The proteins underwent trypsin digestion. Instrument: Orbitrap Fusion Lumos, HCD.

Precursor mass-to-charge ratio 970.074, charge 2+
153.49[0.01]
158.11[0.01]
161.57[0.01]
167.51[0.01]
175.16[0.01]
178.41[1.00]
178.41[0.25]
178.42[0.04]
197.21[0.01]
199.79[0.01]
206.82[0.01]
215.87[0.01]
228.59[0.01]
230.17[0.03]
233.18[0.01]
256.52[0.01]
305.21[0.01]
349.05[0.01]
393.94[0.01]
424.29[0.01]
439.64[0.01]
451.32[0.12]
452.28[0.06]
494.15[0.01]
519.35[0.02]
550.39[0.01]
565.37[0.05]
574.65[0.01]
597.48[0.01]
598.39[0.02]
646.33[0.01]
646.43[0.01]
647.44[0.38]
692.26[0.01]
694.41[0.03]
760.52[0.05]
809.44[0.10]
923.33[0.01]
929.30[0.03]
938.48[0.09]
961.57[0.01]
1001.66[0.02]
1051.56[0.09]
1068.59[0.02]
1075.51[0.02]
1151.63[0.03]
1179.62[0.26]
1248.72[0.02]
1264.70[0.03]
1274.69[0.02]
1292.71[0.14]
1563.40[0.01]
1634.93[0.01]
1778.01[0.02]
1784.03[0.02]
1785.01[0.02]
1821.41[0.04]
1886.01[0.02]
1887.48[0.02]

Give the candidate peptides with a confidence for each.
[TMTpro]-FIEDELQIPVK[TMTpro], 0.99

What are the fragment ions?
| m/z | ion |
|---|---|
| 647.44 | y3 |
| 1179.62 | b7 |
| 1292.71 | b8 |
| 451.32 | y1 |
| 809.44 | b4 |
| 938.48 | b5 |
| 1051.56 | b6 |
| 452.28 | b1 |
| 760.52 | y4 |
| 565.37 | b2 |
| 1151.63 | a7 |
| 694.41 | b3 |
| 1274.69 | b8-H2O |
| 1001.66 | y6 |
| 305.21 | tag ion |
| 961.57 | precursor-NH3^2 |
| 550.39 | y2 |
| 424.29 | a1 |

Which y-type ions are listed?
y1, y2, y3, y4 and y6.

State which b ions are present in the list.
b1, b2, b3, b4, b5, b6, b7 and b8.

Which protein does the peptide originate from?
Adenylosuccinate synthetase isozyme 2 (ADSS2, P30520), residues 431 to 441.

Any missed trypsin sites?
It has none.